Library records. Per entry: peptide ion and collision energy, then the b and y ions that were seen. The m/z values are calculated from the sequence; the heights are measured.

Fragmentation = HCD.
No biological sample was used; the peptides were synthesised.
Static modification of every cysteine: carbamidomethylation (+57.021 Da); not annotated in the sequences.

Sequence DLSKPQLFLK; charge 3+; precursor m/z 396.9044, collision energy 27
147.1128	88	y1
204.1363	8	y3++
229.1183	95	b2
260.1969	61	y2
260.6783	4	y4++
373.2340	230	y6++
407.2653	104	y3
437.2815	93	y7++
480.7975	344	y8++
520.3494	85	y4
537.3395	25	y9++
648.4079	29	y5
669.3566	6	b6
745.4607	999	y6
782.4407	5	b7
873.5557	2	y7
960.5877	3	y8

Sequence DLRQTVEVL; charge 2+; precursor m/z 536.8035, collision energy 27
132.1019	246	y1
229.1183	78	b2
231.1703	271	y2
307.6665	15	b5++
357.2007	63	b6++
360.2129	36	y3
385.2194	15	b3
421.7220	284	b7++
471.2562	90	b8++
513.2780	12	b4
614.3256	81	b5
713.3940	231	b6
842.4366	999	b7
844.4887	16	y7
941.5051	310	b8

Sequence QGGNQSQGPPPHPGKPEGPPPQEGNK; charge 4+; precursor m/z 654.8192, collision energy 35
147.1128	180	y1
318.1772	218	y3
336.6692	113	y6++
385.1956	203	y7++
433.7220	551	y8++
447.2198	217	y4
462.2327	103	y9++
575.2784	238	y5
575.2804	238	y11++
593.2734	265	b12++
616.6310	314	b19+++
648.9819	315	b20+++
672.3311	357	y6
716.3650	577	y14++
724.0190	126	b22+++
734.3580	161	b15++
767.0332	154	b23+++
769.3839	999	y7
833.4208	195	y16++
847.4057	228	b17++
866.4366	384	y8
875.9164	300	b18++
923.4581	291	y9
924.4428	236	b19++

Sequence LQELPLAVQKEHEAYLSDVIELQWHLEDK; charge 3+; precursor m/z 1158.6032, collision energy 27
147.1128	36	y1
242.1499	599	b2
262.1397	81	y2
371.1925	999	b3
391.1823	76	y3
484.2766	356	b4
504.2664	141	y4
581.3293	45	b5
641.3253	177	y5
694.4134	46	b6
758.4119	98	b13++
765.4505	48	b7
793.9305	71	b14++
827.4046	187	y6
862.9464	35	y14++
864.5189	73	b8
875.4622	161	b15++
932.0042	138	b16++
955.4632	171	y7
975.5202	36	b17++
1033.0337	156	b18++
1044.5178	30	y17++
1068.5472	156	y8
1082.5679	168	b19++
1113.0472	39	y18++
1139.1099	72	b20++
1197.5898	212	y9
1203.6312	57	b21++
1305.6454	43	y21++
1310.6740	210	y10
1390.6981	36	y23++
1409.7423	86	y11
1495.7666	351	y25++
1524.7693	68	y12
1542.3137	31	b26++
1611.8013	128	y13
1616.8298	52	y27++
1724.8854	62	y14